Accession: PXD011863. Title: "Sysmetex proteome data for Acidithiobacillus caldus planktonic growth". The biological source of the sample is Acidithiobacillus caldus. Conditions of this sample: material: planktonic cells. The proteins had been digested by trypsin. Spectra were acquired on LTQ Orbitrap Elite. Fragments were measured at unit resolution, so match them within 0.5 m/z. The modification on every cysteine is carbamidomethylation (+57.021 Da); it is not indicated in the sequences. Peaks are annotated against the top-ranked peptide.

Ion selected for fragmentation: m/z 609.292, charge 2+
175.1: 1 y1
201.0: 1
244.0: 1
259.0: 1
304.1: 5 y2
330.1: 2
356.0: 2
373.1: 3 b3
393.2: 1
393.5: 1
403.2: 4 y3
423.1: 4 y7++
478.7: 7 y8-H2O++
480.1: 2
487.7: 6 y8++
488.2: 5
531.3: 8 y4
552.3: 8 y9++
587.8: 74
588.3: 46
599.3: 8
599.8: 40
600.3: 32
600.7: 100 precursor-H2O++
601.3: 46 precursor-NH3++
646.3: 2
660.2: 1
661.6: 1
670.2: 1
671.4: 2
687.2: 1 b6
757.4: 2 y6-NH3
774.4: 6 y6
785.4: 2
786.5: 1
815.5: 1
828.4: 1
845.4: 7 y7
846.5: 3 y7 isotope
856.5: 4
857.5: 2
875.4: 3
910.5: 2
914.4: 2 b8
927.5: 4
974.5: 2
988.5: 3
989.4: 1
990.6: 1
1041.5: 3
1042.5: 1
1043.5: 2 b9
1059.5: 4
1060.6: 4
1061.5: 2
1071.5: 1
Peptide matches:
1. (+43.01)-AEEANEKVER (0.80)
Precursor neutral mass: 1216.569 Da